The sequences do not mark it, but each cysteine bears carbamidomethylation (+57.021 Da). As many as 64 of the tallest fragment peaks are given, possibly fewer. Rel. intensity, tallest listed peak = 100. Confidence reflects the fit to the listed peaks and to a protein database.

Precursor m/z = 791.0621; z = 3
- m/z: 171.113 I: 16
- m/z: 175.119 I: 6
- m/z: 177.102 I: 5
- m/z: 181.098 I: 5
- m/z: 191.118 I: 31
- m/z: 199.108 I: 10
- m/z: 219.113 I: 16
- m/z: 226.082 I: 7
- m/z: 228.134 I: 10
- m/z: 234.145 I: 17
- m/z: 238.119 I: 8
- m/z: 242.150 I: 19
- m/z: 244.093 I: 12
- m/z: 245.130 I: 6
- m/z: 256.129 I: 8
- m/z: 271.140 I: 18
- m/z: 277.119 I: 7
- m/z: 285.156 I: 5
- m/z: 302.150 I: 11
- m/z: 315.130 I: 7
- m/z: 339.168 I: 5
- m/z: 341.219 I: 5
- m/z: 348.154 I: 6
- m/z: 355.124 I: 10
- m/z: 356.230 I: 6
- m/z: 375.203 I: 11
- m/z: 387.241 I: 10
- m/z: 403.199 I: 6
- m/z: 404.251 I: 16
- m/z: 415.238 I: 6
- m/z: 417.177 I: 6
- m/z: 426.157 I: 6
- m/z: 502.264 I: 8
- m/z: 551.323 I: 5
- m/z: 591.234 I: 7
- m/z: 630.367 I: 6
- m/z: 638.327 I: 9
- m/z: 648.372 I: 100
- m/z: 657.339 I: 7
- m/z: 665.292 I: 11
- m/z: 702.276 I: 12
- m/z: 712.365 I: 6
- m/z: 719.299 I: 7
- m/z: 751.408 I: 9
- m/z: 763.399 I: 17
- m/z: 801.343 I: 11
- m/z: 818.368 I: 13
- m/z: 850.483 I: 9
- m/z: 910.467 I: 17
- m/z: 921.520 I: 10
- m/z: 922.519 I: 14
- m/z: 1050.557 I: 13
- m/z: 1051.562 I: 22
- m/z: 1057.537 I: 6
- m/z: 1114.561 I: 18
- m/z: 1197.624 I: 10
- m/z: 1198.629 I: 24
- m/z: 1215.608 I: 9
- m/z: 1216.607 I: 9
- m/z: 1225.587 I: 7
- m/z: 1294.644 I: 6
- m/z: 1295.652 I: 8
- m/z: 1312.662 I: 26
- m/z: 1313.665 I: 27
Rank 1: AFENEAGVIQPTGFFDPFGLSK
Confidence: secure, 99%
Modified residues: none | Theoretical neutral mass: 2370.1532 Da | Mass error: +4.7 ppm | Matched intensity: 70% | Cleavages seen: 14 of 21 | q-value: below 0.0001 | From protein: Protein fucoxanthin chlorophyll a/c protein (PTTT1_LOCUS43426, A0A8J9X5X0) | Position in protein: 32-53 | Order taken from the database: A1-F2, N4-G7, I9-Q10, G19-L20, S21-K22
Annotated peaks: 171.11 = internal GL; 181.10 = internal PT-H2O; 191.12 = a2; 199.11 = internal PT; 219.11 = b2; 226.08 = internal EN-H2O; 228.13 = internal AGV; 234.15 = y2; 238.12 = internal PTG-H2O; 242.15 = internal IQ; 244.09 = internal EN; 245.13 = internal PF; 256.13 = internal PTG; 277.12 = internal FE; 302.15 = internal PFG; 315.13 = internal NEA; 341.22 = internal VIQ; 348.15 = b3; 403.20 = internal PTGF; 404.25 = y4; 417.18 = internal DPFG; 502.26 = internal PFGLS; 551.32 = y5; 630.37 = y6-H2O; 648.37 = y6; 665.29 = internal PTGFFD; 702.28 = b7-NH3; 719.30 = b7; 763.40 = y7; 801.34 = b8-NH3; 818.37 = b8; 910.47 = y8; 1057.54 = y9; 1114.56 = y10; 1215.61 = y11; 1216.61 = y11 isotope; 1294.64 = y12-H2O; 1295.65 = y12-H2O isotope; 1312.66 = y12; 1313.67 = y12 isotope

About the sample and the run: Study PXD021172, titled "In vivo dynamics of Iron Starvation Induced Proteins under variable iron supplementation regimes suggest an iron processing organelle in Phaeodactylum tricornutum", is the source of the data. Organism of origin: Phaeodactylum tricornutum. Conditions of this sample: material: cells. The protein sample was treated with trypsin for digestion. Data were collected on Q Exactive Plus.